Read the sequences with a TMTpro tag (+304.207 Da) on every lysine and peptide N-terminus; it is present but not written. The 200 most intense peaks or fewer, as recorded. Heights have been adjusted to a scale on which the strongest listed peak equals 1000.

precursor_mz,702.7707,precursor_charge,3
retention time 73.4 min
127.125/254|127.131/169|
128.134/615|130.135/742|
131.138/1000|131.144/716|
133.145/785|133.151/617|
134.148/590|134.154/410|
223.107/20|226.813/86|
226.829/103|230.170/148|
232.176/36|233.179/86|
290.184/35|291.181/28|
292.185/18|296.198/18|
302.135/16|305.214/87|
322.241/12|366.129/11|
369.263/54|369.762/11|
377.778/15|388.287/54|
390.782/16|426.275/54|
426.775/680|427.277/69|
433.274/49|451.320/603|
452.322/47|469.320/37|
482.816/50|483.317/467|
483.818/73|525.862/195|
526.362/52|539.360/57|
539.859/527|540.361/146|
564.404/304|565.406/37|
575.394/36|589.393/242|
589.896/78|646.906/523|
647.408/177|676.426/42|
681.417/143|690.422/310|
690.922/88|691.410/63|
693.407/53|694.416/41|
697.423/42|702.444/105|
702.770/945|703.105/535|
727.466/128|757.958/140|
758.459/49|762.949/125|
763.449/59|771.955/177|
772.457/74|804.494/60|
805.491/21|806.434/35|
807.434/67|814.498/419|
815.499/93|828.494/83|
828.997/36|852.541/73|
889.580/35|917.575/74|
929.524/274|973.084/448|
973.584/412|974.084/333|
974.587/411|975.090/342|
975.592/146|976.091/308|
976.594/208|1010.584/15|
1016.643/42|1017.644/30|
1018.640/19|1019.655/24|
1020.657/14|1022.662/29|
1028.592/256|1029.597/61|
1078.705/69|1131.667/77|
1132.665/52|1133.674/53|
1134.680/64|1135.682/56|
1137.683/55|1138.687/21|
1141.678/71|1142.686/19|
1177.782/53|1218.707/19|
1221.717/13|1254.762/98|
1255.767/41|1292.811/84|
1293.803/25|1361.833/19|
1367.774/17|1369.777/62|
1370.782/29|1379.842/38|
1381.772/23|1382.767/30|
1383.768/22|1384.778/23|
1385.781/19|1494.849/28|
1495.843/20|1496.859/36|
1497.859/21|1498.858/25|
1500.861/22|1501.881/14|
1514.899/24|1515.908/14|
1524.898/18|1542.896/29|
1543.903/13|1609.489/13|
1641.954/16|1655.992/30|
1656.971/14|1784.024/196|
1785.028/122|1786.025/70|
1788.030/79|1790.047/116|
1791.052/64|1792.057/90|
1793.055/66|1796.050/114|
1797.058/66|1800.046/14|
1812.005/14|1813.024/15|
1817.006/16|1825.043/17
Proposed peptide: KDLIVDSYIK
Probability: 99%
Calculated monoisotopic mass: 2105.2918 Da; Neutral mass: 2105.290 Da
Ions assigned: 127.13: reporter, 127.13: reporter, 128.13: reporter, 130.14: reporter, 131.14: reporter, 131.14: reporter, 133.15: reporter, 133.15: reporter, 134.15: reporter, 134.15: reporter, 302.14: internal-VDS, 305.21: cleaved tag, 366.13: internal-DSY, 369.26: b1 2+, 369.76: b1 2+ M+1, 426.78: b2 2+, 427.28: b2 2+ M+1, 451.32: y1, 452.32: y1 M+1, 483.32: b3 2+, 483.82: b3 2+ M+1, 539.86: b4 2+, 540.36: b4 2+ M+1, 564.40: y2, 565.41: y2 M+1, 589.39: b5 2+, 589.90: b5 2+ M+1, 646.91: b6 2+, 647.41: b6 2+ M+1, 681.42: b7-H2O 2+, 690.42: b7 2+, 690.92: b7 2+ M+1, 702.77: precursor 3+, 703.11: precursor 3+ M+1, 727.47: y3, 762.95: b8-H2O 2+, 763.45: b8-H2O 2+ M+1, 771.96: b8 2+, 772.46: b8 2+ M+1, 814.50: y4, 815.50: y4 M+1, 828.49: b9 2+, 829.00: b9 2+ M+1, 852.54: b2, 929.52: y5, 1010.58: y6-H2O, 1028.59: y6, 1029.60: y6 M+1, 1078.71: b4, 1141.68: y7, 1142.69: y7 M+1, 1177.78: b5, 1254.76: y8, 1255.77: y8 M+1, 1292.81: b6, 1293.80: b6 M+1, 1361.83: b7-H2O, 1369.78: y9, 1370.78: y9 M+1, 1379.84: b7, 1514.90: a8, 1515.91: a8 M+1, 1524.90: b8-H2O, 1542.90: b8, 1543.90: b8 M+1, 1655.99: b9

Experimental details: Protease used: trypsin. Instrument: Orbitrap Fusion Lumos.